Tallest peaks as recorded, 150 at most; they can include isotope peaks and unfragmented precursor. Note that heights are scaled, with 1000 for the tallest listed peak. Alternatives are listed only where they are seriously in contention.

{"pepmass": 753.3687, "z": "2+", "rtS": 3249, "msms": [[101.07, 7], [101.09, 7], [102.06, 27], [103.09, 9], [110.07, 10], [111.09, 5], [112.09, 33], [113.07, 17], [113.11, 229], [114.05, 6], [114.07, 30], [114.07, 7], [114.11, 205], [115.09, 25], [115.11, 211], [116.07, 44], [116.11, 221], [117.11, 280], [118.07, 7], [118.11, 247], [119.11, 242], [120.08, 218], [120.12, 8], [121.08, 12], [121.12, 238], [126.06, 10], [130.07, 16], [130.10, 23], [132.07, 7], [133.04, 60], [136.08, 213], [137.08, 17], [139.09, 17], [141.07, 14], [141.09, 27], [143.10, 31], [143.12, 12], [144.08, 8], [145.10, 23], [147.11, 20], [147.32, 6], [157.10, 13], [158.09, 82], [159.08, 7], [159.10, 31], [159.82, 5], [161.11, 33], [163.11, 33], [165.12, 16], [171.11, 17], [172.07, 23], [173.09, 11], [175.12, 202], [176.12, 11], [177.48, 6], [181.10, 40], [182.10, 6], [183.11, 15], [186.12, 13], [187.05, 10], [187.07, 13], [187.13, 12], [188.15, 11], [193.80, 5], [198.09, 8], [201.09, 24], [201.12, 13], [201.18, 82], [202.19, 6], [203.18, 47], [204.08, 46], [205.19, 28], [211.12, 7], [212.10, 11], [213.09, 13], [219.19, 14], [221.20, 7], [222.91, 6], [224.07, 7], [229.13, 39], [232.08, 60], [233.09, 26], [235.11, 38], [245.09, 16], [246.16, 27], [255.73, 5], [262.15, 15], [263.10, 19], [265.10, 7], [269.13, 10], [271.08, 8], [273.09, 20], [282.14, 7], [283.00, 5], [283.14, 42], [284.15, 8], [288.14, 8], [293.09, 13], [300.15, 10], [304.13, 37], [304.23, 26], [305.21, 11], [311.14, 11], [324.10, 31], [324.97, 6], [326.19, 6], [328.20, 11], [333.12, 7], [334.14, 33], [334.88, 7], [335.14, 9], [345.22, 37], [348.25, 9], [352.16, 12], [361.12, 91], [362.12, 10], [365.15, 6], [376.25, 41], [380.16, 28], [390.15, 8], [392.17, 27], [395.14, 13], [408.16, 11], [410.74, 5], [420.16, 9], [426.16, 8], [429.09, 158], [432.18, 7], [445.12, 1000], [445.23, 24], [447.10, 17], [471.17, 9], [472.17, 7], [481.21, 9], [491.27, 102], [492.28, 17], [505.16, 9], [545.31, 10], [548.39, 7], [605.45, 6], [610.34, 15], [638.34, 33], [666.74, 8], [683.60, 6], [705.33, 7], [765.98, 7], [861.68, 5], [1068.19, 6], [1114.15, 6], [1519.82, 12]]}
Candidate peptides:
1. [iTRAQ8plex]-ADFYC[Carbamidomethyl]AEVAR (99%)
Modified residues: an iTRAQ 8-plex tag on the N-terminus and carbamidomethylation on C5
Share of listed intensity explained: 49%
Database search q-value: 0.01
Protein: Coiled-coil domain containing 97 (Ccdc97, D4A4L2)
Protein positions: 132-141
Observed mass: 1504.723 Da
Explained peaks: y1 = 175.12 | y2 = 246.16 | y3 = 345.22 | y5 = 545.31 | y6 = 705.33 | b1 = 376.25 | b2 = 491.27 | b3 = 638.34 | y1-NH3 = 158.09 | y2-NH3 = 229.13 | y3-NH3 = 328.20 | a1 = 348.25 | a3 = 610.34 | int(AEV-H2O) = 282.14 | int(AEV) = 300.15 | int(C[Carbamidomethyl]AE) = 361.12 | int(YC[Carbamidomethyl]A) = 395.14 | int(DFY) = 426.16 | int(FYC[Carbamidomethyl]) = 471.17 | E immonium = 102.06 | R-NH3 immonium = 112.09 | C(cam) immonium = 133.04 | Y immonium = 136.08 | cleaved tag = 305.21 | reporter ion = 113.11 | reporter ion = 114.11 | reporter ion = 115.11 | reporter ion = 116.11 | reporter ion = 117.11 | reporter ion = 118.11 | reporter ion = 119.11 | reporter ion = 120.12 | reporter ion = 121.12 | Y immonium+i = 137.08 | y1+i = 176.12 | int(C[Carbamidomethyl]AE)+i = 362.12 | b2+i = 492.28

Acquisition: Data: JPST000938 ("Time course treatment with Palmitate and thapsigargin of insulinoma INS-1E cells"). Source organism: Rattus rattus. Proteins digested, iTRAQ 8-plex labelled, pooled, fractionated by liquid chromatography (fractions each run separately), analysed by LC-MS/MS on LTQ Orbitrap Velos. Experimental condition: material: INS-1E insulinoma cells; strain: INS-1E. Proteins were proteolysed with trypsin. Instrument and fragmentation method: LTQ Orbitrap Velos, HCD.